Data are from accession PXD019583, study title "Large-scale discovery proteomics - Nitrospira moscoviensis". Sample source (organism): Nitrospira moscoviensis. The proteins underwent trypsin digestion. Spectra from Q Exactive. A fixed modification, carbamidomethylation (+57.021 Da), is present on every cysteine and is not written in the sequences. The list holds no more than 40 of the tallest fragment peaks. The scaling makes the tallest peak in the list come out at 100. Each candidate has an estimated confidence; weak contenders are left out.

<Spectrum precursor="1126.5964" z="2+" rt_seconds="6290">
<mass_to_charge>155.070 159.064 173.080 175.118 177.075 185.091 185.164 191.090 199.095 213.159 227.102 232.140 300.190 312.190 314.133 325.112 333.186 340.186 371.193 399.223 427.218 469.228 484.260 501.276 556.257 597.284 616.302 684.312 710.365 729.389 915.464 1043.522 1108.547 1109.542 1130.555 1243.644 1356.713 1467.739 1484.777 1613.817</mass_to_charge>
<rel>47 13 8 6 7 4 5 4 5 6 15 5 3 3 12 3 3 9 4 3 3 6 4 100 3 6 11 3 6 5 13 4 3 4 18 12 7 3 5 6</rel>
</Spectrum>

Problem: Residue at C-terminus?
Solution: That is arginine (R).

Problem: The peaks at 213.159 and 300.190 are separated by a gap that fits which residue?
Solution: Gap: 87.031 | Match: serine (S) | Residue mass: 87.032

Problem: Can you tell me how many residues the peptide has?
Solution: Number of residues: 20.

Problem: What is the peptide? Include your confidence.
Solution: LVSPEIEQLLSQWIDPATGR
Certainty: secure

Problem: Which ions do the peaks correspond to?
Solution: 175.118: y1; 232.140: y2; 333.186: y3; 501.276: y5; 616.302: y6; 729.389: y7; 915.464: y8; 1043.522: y9; 1130.555: y10; 1243.644: y11; 1356.713: y12; 1484.777: y13; 1613.817: y14; 213.159: b2; 300.190: b3; 1467.739: y13-NH3; 185.164: a2; 185.091: internal-SP; 227.102: internal-PE; 314.133: internal-SPE; 340.186: internal-PEI; 371.193: internal-IEQ; 427.218: internal-SPEI; 469.228: internal-PEIE; 597.284: internal-PEIEQ; 710.365: internal-PEIEQL

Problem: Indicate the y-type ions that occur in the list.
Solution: y1, y2, y3, y5, y6, y7, y8, y9, y10, y11, y12, y13 and y14.

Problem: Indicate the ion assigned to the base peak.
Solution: The ion y5 accounts for m/z 501.276: the last 5 residues (PATGR), charge 1+.

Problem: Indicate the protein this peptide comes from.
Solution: Metal-dependent carboxypeptidase (NITMOv2_0918, A0A0K2G9S9), residues 58 to 77.

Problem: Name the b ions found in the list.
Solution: b2 and b3.